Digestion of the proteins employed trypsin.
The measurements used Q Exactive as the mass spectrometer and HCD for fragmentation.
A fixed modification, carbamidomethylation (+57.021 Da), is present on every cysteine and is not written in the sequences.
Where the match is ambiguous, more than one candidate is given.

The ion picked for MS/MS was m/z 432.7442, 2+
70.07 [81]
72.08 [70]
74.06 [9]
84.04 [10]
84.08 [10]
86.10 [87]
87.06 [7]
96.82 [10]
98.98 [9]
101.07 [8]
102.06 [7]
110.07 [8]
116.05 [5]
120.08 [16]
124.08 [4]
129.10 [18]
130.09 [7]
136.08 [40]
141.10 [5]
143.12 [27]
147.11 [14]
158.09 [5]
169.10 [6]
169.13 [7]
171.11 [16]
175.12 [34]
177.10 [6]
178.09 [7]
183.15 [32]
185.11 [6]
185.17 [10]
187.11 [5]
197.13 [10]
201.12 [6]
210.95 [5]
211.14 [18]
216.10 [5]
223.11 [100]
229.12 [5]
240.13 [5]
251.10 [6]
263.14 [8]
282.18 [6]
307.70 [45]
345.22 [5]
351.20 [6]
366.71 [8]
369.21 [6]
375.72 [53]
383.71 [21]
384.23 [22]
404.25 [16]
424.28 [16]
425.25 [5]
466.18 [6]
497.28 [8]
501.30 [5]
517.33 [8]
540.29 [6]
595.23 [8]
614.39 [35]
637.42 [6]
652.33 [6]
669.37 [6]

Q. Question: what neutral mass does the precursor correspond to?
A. The neutral mass is 863.474 Da, from (m/z − 1.00728) × 2.

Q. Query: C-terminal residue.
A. K (lysine).

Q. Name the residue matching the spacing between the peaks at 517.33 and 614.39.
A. They sit 97.06 apart, and that matches proline (P) (residue mass 97.05).

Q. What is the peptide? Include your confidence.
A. SYPIASVK
P(correct): 95%
Next best: nothing close

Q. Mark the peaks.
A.
70.07  imm. P
72.08  imm. V
84.08  imm. K-17
86.10  imm. L/I
129.10  y1-18
130.09  y1-17
136.08  imm. Y
147.11  y1
169.10  internal SV-18
183.15  internal PI-28
187.11  internal SV
211.14  internal PI
223.11  a2
251.10  b2
282.18  internal PIA
307.70  y6^2
369.21  internal PIAS
404.25  y4
517.33  y5
614.39  y6

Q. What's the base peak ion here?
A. m/z 223.11 is identified as a2, representing the first 2 residues (SY), charge 1+, minus CO.

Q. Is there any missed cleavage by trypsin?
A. None present.

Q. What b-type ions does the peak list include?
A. b2.

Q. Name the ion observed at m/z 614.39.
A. The ion at m/z 614.39 is y6, corresponding to the last 6 residues (PIASVK), charge 1+.